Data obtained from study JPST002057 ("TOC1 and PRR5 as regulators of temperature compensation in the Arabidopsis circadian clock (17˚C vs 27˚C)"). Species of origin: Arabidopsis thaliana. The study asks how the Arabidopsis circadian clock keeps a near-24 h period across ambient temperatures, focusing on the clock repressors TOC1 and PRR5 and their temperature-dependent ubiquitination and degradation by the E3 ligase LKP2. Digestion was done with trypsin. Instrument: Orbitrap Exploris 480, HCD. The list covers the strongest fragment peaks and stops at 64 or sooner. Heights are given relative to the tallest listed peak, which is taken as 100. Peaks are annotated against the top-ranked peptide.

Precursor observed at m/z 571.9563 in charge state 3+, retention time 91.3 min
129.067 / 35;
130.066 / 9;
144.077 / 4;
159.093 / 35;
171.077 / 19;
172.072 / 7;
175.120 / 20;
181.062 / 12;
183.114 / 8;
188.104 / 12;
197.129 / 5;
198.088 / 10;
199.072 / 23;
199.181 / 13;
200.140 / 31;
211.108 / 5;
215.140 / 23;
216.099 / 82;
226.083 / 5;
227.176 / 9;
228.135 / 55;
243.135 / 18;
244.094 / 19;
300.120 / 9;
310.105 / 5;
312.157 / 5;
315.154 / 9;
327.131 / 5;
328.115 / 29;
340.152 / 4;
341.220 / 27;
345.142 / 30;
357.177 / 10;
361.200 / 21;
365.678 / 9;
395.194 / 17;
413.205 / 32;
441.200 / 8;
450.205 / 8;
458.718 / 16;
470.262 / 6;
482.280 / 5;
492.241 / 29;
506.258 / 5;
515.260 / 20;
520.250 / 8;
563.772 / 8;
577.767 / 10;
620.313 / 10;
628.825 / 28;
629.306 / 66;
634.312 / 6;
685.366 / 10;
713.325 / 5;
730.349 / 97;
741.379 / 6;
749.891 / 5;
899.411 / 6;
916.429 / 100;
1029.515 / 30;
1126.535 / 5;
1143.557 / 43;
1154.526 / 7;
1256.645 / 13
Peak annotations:
175.120: y1 +R
361.200: y2 +W
492.241: y3 +M
629.306: y4 +H
315.154: y4²⁺
730.349: y5 +T
365.678: y5²⁺
916.429: y6 +W
458.718: y6²⁺
1029.515: y7 +L
515.260: y7²⁺
1143.557: y8 +N
1256.645: y9 +L
628.825: y9²⁺
685.366: y10²⁺ +L
749.891: y11²⁺ +E
216.099: b2 +TN
345.142: b3 +E
713.325: y5-NH3
450.205: y6-NH3²⁺
506.258: y7-H2O²⁺
1126.535: y8-NH3
563.772: y8-NH3²⁺
620.313: y9-NH3²⁺
741.379: y11-NH3²⁺
198.088: b2-H2O
199.072: b2-NH3
327.131: b3-H2O
328.115: b3-NH3
441.200: b4-NH3
188.104: a2
199.181: int(LL-CO)
200.140: int(LN-CO)
215.140: int(EL-CO)
226.083: int(NE-H2O)
227.176: int(LL)
228.135: int(LN)
243.135: int(EL)
244.094: int(NE)
341.220: int(LLN)
357.177: int(NEL)
470.262: int(NELL)
159.093: Imm-W
Matches:
1. TNELLNLWTHMWR: 99%
PTMs: none
Elemental formula: C78H116N22O20S
Calculated monoisotopic mass: 1712.8457 Da
Share of listed intensity explained: 82%
Backbone bonds with an ion: 11 of 12
Observed mass: 1712.847 Da